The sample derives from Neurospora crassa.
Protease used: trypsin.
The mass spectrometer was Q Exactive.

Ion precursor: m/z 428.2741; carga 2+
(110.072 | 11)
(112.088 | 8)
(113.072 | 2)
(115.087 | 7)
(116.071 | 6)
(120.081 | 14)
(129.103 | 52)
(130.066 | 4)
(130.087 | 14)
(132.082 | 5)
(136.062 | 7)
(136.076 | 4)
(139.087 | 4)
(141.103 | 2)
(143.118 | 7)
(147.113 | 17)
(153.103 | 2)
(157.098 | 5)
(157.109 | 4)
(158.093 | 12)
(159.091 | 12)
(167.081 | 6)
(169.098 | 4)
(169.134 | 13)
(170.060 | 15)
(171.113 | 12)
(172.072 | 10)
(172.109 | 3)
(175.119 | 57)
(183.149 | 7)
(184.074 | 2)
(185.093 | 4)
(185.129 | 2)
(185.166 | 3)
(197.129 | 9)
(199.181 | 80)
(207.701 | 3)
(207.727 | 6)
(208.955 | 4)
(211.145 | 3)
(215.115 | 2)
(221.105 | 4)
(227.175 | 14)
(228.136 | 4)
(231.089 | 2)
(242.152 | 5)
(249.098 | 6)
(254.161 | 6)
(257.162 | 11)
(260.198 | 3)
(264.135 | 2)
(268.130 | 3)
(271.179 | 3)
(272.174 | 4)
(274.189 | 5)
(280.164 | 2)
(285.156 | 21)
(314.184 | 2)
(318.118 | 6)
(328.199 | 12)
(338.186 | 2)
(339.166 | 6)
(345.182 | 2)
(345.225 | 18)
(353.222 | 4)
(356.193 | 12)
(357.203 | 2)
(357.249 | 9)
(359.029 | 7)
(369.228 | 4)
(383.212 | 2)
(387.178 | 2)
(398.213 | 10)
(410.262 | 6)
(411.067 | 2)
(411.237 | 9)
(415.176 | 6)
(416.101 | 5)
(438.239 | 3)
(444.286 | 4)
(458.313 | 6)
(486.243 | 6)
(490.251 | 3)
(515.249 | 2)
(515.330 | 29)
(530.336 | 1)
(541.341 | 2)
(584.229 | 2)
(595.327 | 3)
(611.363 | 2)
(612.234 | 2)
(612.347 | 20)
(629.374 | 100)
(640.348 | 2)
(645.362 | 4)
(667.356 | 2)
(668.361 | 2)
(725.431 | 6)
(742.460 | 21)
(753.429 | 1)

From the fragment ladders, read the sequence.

The precursor at m/z 428.2741 with charge 2+ has a neutral mass of 854.534 Da.

y ladder, starting at 19.018 for water plus a proton, read from the C-terminus:
y1 175.119: +156.101 = R
y2 274.189: +99.070 = V
y3 345.225: +71.036 = A
y4 458.313: +113.088 = L/I
y5 515.330: +57.017 = G
y6 629.374: +114.044 = N
y7 742.460: +113.086 = L/I
Delta mass, final y ion to intact peptide (MH+): 113.08 = L/I

Peptide: LLNGLAVR | calculated mass: 854.534 Da. These steps cannot tell L from I.

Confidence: 0.99
Annotated peaks: 112.088 = imm R-NH3, 143.118 = internal GL-CO, 157.109 = y1-H2O, 158.093 = y1-NH3, 171.113 = internal GL, 172.072 = internal NG, 175.119 = y1, 185.129 = internal LA, 199.181 = a2, 227.175 = b2, 228.136 = internal LN, 242.152 = internal GLA, 257.162 = y2-NH3, 274.189 = y2, 285.156 = internal LNG, 328.199 = y3-NH3, 345.225 = y3, 356.193 = internal NGLA, 458.313 = y4, 515.330 = y5, 612.347 = y6-NH3, 629.374 = y6, 725.431 = y7-NH3, 742.460 = y7